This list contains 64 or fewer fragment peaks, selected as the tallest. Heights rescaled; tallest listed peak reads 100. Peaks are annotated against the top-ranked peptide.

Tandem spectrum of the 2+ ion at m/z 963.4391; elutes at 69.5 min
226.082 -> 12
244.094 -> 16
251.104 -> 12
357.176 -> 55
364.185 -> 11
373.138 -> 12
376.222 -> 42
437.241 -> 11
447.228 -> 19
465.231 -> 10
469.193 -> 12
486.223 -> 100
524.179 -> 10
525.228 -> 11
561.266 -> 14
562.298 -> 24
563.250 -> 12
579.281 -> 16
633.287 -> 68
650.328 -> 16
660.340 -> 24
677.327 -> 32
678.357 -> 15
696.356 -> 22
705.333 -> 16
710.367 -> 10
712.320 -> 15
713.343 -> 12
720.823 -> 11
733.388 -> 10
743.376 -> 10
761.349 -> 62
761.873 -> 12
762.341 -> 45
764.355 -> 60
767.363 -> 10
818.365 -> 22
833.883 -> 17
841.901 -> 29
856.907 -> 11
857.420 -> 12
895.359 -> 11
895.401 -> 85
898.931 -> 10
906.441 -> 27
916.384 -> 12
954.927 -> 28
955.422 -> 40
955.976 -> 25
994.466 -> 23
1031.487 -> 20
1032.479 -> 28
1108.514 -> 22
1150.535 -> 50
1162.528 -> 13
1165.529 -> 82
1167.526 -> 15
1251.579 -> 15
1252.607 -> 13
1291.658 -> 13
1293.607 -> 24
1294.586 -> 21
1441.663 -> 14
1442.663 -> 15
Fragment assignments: 376.222 [y4], 562.298 [y5], 677.327 [y6], 764.355 [y7], 895.401 [y8], 994.466 [y9], 1108.514 [y10], 1165.529 [y11], 1293.607 [y12], 720.823 [y13++], 486.223 [b4], 633.287 [b5], 761.349 [b6], 818.365 [b7], 1031.487 [b9], 1162.528 [b10], 712.320 [y13-NH3++], 954.927 [precursor-NH3++], 955.422 [precursor-NH3++ iso1]
Candidate peptides:
#1 [+57.0215]-DELAFQGNVMSDWGATK, 0.60
#2 D[+57.0215]ELAFQGNVMSDWGATK, 0.05
#3 DE[+57.0215]LAFQGNVMSDWGATK, 0.05
Positional isomers that this scan does not fully resolve.

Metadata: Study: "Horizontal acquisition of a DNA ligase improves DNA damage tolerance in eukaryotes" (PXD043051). Sample organism: Adineta vaga. Enzyme used for proteolysis: trypsin. The instrument used was timsTOF Pro.